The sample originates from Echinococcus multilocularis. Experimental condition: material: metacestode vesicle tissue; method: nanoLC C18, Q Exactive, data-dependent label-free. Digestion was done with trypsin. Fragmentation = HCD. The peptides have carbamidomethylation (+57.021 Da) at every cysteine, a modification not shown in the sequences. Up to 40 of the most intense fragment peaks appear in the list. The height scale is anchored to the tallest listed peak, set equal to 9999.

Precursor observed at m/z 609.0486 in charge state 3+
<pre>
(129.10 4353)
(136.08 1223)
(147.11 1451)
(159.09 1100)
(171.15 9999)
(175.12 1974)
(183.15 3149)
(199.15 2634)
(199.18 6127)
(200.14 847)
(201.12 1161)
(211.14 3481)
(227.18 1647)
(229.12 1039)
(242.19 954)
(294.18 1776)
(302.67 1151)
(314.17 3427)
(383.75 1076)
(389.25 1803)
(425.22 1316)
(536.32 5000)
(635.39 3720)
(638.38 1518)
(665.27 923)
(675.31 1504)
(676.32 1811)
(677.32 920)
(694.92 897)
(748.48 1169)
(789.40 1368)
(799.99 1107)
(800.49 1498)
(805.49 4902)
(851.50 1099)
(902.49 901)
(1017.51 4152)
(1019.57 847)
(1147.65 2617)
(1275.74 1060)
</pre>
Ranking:
* LLPLLKENVGLVFTIR (0.99)
Modified residues: none
Chemical formula: C87H149N21O21
Backbone bonds with an ion: 10 of 15
Source protein: 60S acidic ribosomal protein P0 (A0A068Y9A4)
Species: Echinococcus multilocularis
Order taken from the database: P3-L4, E7-V9, T14-I15
Explained peaks:
175.12 y1 +R
389.25 y3 +TI
536.32 y4 +F
635.39 y5 +V
748.48 y6 +L
805.49 y7 +G
1147.65 y10 +ENV
1275.74 y11 +K
638.38 y11²⁺
694.92 y12²⁺ +L
799.99 y14²⁺ +PL
227.18 b2 +LL
199.18 a2
800.49 y14²⁺+i